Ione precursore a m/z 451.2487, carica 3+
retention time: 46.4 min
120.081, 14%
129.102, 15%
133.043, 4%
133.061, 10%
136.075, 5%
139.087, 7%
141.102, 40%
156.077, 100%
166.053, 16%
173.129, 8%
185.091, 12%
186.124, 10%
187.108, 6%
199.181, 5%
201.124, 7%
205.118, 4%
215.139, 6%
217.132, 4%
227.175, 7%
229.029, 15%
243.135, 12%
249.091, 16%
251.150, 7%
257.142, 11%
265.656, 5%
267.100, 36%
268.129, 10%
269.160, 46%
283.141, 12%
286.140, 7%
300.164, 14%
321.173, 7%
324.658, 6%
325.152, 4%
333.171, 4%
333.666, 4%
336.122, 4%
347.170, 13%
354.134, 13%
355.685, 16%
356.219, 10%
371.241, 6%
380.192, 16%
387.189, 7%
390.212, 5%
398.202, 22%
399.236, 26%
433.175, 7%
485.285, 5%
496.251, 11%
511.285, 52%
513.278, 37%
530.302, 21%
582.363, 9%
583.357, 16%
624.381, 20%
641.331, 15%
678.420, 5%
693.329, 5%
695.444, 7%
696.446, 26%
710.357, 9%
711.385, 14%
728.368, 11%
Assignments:
mz,ion
156.08,y1
173.13,internal-SL-CO
186.12,b1
199.18,internal-LL-CO
201.12,internal-SL
215.14,internal-LE-CO
227.18,internal-LL
243.14,internal-LE
251.15,y2-H2O
257.14,b4²⁺
269.16,y2
283.14,b2-NH3
300.16,b2
321.17,b5²⁺
355.69,b6-H2O²⁺
356.22,internal-LLE
371.24,a3
380.19,y3-H2O
398.20,y3
399.24,b3
485.29,a4
496.25,b4-NH3
511.29,y4
513.28,b4
624.38,y5
641.33,b5
710.36,b6-H2O
728.37,b6
Peptide matches:
* [Carbamidomethyl]-KNVNQSLLELH, probability 80%
* K[Carbamidomethyl]NVNQSLLELH, probability 5%
The site of the modification is ambiguous.

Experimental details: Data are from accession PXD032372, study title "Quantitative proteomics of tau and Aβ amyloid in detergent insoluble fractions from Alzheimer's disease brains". The sample was taken from Homo sapiens. Sample details: material: frontal cortex; clinical group: Alzheimer's disease. Digest: Lys-N. Instrument used: Orbitrap Eclipse. Fragmentation used: HCD.